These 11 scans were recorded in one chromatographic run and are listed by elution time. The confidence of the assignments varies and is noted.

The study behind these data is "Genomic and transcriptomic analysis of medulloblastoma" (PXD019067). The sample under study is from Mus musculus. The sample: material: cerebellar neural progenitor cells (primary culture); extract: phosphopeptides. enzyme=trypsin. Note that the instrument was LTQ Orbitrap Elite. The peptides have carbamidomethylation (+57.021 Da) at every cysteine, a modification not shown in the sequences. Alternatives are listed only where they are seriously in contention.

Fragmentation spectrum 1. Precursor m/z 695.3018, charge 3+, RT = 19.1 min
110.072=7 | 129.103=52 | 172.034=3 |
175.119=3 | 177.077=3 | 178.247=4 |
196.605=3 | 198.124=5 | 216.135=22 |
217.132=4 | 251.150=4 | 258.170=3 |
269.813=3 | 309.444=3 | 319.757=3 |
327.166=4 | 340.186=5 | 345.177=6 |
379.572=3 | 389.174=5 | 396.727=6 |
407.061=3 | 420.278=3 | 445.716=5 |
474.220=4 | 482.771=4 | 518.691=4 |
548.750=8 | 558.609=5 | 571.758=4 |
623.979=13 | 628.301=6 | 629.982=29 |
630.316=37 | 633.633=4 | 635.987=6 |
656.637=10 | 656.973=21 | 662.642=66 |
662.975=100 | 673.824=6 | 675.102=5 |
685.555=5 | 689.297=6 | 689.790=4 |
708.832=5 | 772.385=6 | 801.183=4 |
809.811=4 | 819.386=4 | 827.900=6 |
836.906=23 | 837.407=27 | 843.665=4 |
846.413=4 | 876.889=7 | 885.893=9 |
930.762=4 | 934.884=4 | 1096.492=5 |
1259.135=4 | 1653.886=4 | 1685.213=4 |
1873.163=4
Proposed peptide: SKEEQELHDIHS[+79.9663]T[+79.9663]RSK (confidence 90%)
Formula: C79H132N26O36P2
Calculated monoisotopic mass: 2082.8773 Da
Peak assignments: 934.884: y(14)++, 216.135: b(2)+, 345.177: b(3)+, 474.220: b(4)+, 1096.492: b(9)+, 548.750: b(9)++, 673.824: b(11)++, 129.103: y(1)-H2O+, 389.174: y(6)-H3PO4++, 445.716: y(7)-H3PO4++, 571.758: y(9)-H3PO4++, 628.301: y(10)-H3PO4++, 885.893: y(14)-H3PO4++, 198.124: b(2)-H2O+, 327.166: b(3)-H2O+, 876.889: b(14)-H3PO4++, 662.642: p-H3PO4+++, 689.297: p-H2O+++, 110.072: immonium H, 662.975: p-H3PO4+++ isotope

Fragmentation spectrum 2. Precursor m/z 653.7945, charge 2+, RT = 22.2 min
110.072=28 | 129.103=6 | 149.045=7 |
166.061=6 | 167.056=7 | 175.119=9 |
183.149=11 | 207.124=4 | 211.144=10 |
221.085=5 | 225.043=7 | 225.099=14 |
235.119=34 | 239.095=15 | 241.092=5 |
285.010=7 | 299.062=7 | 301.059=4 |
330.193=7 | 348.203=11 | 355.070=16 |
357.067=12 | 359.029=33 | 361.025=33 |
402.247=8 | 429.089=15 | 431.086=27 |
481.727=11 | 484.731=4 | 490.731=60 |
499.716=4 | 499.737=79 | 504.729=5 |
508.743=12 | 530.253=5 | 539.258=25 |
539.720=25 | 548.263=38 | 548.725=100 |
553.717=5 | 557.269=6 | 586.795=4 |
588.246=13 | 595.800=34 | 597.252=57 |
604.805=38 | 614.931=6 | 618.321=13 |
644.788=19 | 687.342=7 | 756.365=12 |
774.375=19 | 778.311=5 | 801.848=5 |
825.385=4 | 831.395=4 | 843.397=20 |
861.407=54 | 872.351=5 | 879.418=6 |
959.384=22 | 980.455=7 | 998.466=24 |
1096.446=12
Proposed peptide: IPHSSS[+79.9663]SENIR (confidence 80%) or IPHSS[+79.9663]SSENIR (confidence 15%)
Localization is not certain.
Peak assignments, assuming the first: 175.119: y(1)+, 402.247: y(3)+, 618.321: y(5)+, 872.351: y(7)+, 959.384: y(8)+, 1096.446: y(9)+, 548.725: y(9)++, 597.252: y(10)++, 211.144: b(2)+, 348.203: b(3)+, 687.342: y(6)-H3PO4+, 774.375: y(7)-H3PO4+, 861.407: y(8)-H3PO4+, 998.466: y(9)-H3PO4+, 499.737: y(9)-H3PO4++, 539.720: y(9)-H2O++, 548.263: y(10)-H3PO4++, 588.246: y(10)-H2O++, 330.193: b(3)-H2O+, 183.149: a(2)+, 604.805: p-H3PO4++, 644.788: p-H2O++, 207.124: int PH-CO, 225.099: int HS, 235.119: int PH, 110.072: immonium H

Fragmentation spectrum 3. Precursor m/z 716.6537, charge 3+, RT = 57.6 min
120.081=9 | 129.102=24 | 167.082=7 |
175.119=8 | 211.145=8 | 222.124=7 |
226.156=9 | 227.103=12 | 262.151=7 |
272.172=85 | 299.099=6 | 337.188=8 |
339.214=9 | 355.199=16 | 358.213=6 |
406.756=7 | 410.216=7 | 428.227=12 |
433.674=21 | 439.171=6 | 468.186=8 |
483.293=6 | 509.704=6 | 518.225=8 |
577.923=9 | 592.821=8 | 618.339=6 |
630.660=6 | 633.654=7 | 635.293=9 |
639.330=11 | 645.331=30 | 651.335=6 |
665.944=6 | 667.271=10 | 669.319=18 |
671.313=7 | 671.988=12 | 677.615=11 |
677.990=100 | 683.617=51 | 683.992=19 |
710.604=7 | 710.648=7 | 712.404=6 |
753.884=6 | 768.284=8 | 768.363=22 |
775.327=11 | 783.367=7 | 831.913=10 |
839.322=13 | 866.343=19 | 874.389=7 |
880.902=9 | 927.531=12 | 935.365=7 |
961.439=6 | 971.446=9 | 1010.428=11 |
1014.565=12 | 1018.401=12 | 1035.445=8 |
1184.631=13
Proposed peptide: KPEKPLFSSTS[+79.9663]PQDSS[+79.9663]PR (confidence 95%)
Formula: C86H140N24O36P2
Calculated monoisotopic mass: 2146.9337 Da
Peak assignments: 175.119: y(1)+, 272.172: y(2)+, 439.171: y(3)+, 866.343: y(7)+, 433.674: y(7)++, 1010.428: y(17)++, 226.156: b(2)+, 355.199: b(3)+, 483.293: b(4)+, 927.531: b(8)+, 1014.565: b(9)+, 428.227: y(4)-H3PO4+, 671.313: y(6)-H3PO4+, 768.363: y(7)-H3PO4+, 935.365: y(8)-H3PO4+, 468.186: y(8)-H3PO4++, 961.439: y(17)-H3PO4++, 337.188: b(3)-H2O+, 1184.631: b(11)-H3PO4+, 592.821: b(11)-H3PO4++, 683.992: p-H3PO4+++, 710.648: p-H2O+++, 358.213: int PLF, 712.404: int PEKPLF, 120.081: immonium F

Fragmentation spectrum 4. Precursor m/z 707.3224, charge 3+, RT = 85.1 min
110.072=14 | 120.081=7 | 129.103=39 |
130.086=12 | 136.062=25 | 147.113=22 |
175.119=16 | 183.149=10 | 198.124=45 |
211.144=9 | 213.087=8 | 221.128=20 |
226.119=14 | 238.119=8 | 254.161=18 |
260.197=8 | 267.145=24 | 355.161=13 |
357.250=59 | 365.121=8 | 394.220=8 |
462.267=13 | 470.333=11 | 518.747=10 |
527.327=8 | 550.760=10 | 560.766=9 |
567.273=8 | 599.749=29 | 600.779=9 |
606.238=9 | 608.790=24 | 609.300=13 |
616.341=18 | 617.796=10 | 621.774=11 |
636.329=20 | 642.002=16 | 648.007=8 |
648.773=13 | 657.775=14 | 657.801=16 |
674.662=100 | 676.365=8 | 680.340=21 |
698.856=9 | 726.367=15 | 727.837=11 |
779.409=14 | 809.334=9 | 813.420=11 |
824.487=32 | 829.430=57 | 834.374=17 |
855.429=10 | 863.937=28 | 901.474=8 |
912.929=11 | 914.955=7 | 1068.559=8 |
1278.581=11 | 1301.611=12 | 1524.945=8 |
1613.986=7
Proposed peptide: S[+79.9663]KS[+79.9663]PGLGHQEDPQEIPLK (confidence 90%)
Formula: C85H140N24O35P2
Calculated monoisotopic mass: 2118.9388 Da
Peak assignments: 147.113: y(1)+, 260.197: y(2)+, 357.250: y(3)+, 470.333: y(4)+, 824.487: y(7)+, 1068.559: y(9)+, 829.430: y(15)++, 912.929: y(16)++, 129.103: y(1)-H2O+, 130.086: y(1)-NH3+, 863.937: y(16)-H3PO4++, 198.124: b(2)-H3PO4+, 365.121: b(3)-H3PO4+, 599.749: b(11)-H3PO4++, 674.662: p-H3PO4+++, 183.149: int IP-CO, 211.144: int IP, 213.087: int DP, 226.119: int PQ, 355.161: int PQE, 110.072: immonium H

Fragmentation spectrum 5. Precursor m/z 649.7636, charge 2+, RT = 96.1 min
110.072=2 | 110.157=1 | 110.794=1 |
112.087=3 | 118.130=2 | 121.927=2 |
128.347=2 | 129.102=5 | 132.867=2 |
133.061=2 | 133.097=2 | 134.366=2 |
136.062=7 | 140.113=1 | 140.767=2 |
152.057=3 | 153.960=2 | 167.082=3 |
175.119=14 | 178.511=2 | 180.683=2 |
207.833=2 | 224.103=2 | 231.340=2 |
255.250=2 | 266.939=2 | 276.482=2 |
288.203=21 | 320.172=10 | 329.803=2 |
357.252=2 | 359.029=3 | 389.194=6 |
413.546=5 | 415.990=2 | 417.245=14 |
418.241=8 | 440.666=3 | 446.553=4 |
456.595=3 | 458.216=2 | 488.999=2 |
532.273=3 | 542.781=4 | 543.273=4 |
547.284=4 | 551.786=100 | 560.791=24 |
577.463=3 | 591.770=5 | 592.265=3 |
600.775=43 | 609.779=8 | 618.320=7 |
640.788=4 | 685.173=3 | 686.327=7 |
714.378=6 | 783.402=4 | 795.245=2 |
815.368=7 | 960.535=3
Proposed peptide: RYS[+79.9663]S[+79.9663]LDELR (confidence 99%)
Formula: C48H81N15O23P2
Calculated monoisotopic mass: 1297.5105 Da
Peak assignments: 175.119: y(1)+, 288.203: y(2)+, 417.245: y(3)+, 532.273: y(4)+, 320.172: b(2)+, 714.378: y(6)-H3PO4+, 389.194: b(3)-H3PO4+, 600.775: p-H3PO4++, 112.087: immonium R-NH3

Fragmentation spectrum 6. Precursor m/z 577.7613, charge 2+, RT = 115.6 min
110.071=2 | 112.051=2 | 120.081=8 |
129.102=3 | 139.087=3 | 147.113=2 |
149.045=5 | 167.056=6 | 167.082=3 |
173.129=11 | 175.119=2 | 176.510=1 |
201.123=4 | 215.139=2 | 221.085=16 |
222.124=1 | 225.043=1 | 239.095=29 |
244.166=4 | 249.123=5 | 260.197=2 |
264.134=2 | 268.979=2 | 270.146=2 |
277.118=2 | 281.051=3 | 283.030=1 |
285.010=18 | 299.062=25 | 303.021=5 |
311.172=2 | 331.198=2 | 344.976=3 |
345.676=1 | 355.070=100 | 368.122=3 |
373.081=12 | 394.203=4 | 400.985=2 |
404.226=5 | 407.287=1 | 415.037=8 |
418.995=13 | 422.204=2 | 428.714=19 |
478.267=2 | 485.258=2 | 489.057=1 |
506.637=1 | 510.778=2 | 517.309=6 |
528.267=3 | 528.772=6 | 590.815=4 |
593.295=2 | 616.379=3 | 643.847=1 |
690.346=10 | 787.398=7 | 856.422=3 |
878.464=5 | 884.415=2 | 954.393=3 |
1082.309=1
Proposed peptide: SLS[+79.9663]PCRAQR (confidence 99%)
Formula: C42H76N17O17PS
Calculated monoisotopic mass: 1153.5063 Da
Peak assignments: 175.119: y(1)+, 690.346: y(5)+, 345.676: y(5)++, 787.398: y(6)+, 394.203: y(6)++, 954.393: y(7)+, 201.123: b(2)+, 368.122: b(3)+, 856.422: y(7)-H3PO4+, 428.714: y(7)-H3PO4++, 485.258: y(8)-H3PO4++, 270.146: b(3)-H3PO4+, 173.129: a(2)+, 528.772: p-H3PO4++

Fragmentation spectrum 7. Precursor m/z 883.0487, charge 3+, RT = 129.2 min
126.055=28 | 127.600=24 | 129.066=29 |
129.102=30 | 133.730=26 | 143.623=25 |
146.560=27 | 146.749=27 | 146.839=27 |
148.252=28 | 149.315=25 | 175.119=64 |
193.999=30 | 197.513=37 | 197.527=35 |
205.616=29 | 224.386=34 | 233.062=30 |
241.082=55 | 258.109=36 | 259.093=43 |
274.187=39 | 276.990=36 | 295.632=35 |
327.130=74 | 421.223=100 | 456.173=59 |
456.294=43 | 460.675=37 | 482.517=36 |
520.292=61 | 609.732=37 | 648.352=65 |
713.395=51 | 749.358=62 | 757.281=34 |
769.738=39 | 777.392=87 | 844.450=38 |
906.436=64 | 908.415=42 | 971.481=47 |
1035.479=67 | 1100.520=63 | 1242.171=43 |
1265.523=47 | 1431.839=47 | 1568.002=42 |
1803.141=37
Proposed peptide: ESQEFLRS[+79.9663]PEAEEEEEQVM[+15.9949]VR (confidence 90%)
Formula: C106H168N29O46PS
Calculated monoisotopic mass: 2646.1157 Da
Peak assignments: 175.119: y(1)+, 274.187: y(2)+, 421.223: y(3)+, 520.292: y(4)+, 648.352: y(5)+, 777.392: y(6)+, 906.436: y(7)+, 1035.479: y(8)+, 456.294: y(4)-CH4SO+, 713.395: y(6)-CH4SO+, 971.481: y(8)-CH4SO+, 1100.520: y(9)-CH4SO+, 908.415: y(15)-H3PO4++, 327.130: b(3)-H2O+, 456.173: b(4)-H2O+, 1265.523: b(10)-H2O+

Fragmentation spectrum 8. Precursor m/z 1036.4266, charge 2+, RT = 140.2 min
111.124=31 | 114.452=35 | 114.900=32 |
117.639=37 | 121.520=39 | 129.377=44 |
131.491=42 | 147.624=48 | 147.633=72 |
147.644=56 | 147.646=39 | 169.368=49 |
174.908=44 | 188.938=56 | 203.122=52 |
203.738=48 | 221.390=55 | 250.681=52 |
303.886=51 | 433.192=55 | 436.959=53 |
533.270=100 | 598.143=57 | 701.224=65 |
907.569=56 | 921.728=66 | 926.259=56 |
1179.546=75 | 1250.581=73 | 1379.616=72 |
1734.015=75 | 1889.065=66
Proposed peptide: TSS[+79.9663]VS[+79.9663]SLASACTGGIPSSSR (confidence 10%) or TS[+79.9663]SVS[+79.9663]SLASACTGGIPSSSR (confidence 10%) or TSSVS[+79.9663]S[+79.9663]LASACTGGIPSSSR (confidence 10%) or T[+79.9663]SSVS[+79.9663]SLASACTGGIPSSSR (confidence 10%)
Localization is not certain.
Peak assignments, assuming the first: 533.270: y(5)+, 1179.546: y(12)+, 1250.581: y(13)+

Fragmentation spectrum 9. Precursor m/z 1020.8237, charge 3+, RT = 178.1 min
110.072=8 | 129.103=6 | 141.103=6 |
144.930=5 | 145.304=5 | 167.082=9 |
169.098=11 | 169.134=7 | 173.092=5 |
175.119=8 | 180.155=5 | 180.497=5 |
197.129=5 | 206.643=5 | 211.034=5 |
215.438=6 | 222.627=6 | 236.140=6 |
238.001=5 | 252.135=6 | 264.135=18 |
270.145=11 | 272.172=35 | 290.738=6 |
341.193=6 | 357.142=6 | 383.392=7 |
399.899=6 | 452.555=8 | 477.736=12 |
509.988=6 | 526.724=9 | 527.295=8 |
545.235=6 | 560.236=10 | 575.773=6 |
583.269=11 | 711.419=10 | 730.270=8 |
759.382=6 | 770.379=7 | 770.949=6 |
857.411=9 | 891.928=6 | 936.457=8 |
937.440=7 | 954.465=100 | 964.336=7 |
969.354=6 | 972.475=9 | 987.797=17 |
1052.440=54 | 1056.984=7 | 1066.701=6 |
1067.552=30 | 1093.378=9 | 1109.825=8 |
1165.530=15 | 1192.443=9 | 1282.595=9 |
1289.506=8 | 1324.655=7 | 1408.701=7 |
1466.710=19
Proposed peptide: ASESITDVHLNDLATSQILPSNESVS[+79.9663]PR (confidence 85%)
Formula: C125H207N36O51P
Calculated monoisotopic mass: 3059.4449 Da
Peak assignments: 175.119: y(1)+, 272.172: y(2)+, 1052.440: y(9)+, 526.724: y(9)++, 1165.530: y(10)+, 583.269: y(10)++, 1282.595: b(12)+, 1466.710: b(14)+, 891.928: b(17)++, 341.193: y(3)-H3PO4+, 527.295: y(5)-H3PO4+, 770.379: y(7)-H3PO4+, 857.411: y(8)-H3PO4+, 954.465: y(9)-H3PO4+, 477.736: y(9)-H3PO4++, 1067.552: y(10)-H3PO4+, 357.142: b(4)-H2O+, 575.773: b(11)-NH3++, 173.092: int AT, 110.072: immonium H

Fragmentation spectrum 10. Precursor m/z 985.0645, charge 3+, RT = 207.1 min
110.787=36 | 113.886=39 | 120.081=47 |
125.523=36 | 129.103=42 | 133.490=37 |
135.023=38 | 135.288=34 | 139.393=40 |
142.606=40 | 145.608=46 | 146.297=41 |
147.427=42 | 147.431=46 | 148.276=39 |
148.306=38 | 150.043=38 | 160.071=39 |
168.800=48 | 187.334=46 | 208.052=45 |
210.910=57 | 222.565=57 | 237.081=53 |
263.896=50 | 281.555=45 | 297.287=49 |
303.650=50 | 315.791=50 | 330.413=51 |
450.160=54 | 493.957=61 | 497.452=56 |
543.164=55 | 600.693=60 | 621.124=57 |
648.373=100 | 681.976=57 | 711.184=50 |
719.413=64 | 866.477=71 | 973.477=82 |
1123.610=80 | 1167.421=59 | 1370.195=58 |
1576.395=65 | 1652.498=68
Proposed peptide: S[+79.9663]EDDS[+79.9663]AKFDSNEEDTASVFAPSFGLK (confidence 25%) or S[+79.9663]EDDSAKFDS[+79.9663]NEEDTASVFAPSFGLK (confidence 15%) or SEDDS[+79.9663]AKFDS[+79.9663]NEEDTASVFAPSFGLK (confidence 10%)
Localization is not certain.
Peak assignments, assuming the first: 648.373: y(6)+, 719.413: y(7)+, 866.477: y(8)+, 1123.610: y(11)+, 129.103: y(1)-H2O+, 120.081: immonium F

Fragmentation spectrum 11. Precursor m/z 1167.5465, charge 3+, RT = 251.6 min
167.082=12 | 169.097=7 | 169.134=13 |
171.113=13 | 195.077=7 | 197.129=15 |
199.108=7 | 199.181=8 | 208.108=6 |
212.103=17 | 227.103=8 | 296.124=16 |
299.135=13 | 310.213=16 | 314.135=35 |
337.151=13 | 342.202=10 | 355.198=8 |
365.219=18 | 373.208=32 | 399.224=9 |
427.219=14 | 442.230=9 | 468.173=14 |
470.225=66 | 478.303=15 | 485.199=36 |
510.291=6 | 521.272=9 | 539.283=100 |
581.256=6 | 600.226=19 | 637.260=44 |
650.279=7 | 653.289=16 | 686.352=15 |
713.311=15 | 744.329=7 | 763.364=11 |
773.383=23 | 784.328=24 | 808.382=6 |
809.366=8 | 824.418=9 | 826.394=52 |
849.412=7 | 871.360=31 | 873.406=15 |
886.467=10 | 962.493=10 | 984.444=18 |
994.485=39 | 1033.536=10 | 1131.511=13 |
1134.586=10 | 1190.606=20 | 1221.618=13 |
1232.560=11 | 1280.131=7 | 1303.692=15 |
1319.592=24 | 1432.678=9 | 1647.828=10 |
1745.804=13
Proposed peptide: ILDPNSGEPAPVLSS[+79.9663]PTPTDLSTFLSFPS[+79.9663]PEK (confidence 70%) or ILDPNSGEPAPVLSSPT[+79.9663]PTDLSTFLSFPS[+79.9663]PEK (confidence 15%) or ILDPNSGEPAPVLS[+79.9663]SPTPTDLSTFLSFPS[+79.9663]PEK (confidence 10%)
Localization is not certain.
Peak assignments, assuming the first: 373.208: y(3)+, 637.260: y(5)+, 784.328: y(6)+, 871.360: y(7)+, 984.444: y(8)+, 1131.511: y(9)+, 1232.560: y(10)+, 1319.592: y(11)+, 1432.678: y(12)+, 1745.804: y(15)+, 873.406: y(15)++, 342.202: b(3)+, 826.394: b(8)+, 994.485: b(10)+, 1190.606: b(12)+, 1303.692: b(13)+, 355.198: y(3)-H2O+, 442.230: y(4)-H3PO4+, 539.283: y(5)-H3PO4+, 686.352: y(6)-H3PO4+, 773.383: y(7)-H3PO4+, 886.467: y(8)-H3PO4+, 1033.536: y(9)-H3PO4+, 1134.586: y(10)-H3PO4+, 1221.618: y(11)-H3PO4+, 1647.828: y(15)-H3PO4+, 824.418: y(15)-H3PO4++, 808.382: b(8)-H2O+, 809.366: b(8)-NH3+, 199.181: a(2)+, 169.097: int PA, 169.134: int PV-CO, 171.113: int PT-CO, 197.129: int PV, 199.108: int PT, 212.103: int PN, 227.103: int EP, 296.124: int PTD-H2O, 299.135: int PNS, 310.213: int PVL, 314.135: int PTD, 365.219: int PAPV, 427.219: int PTDL, 478.303: int PAPVL, 485.199: int PNSGE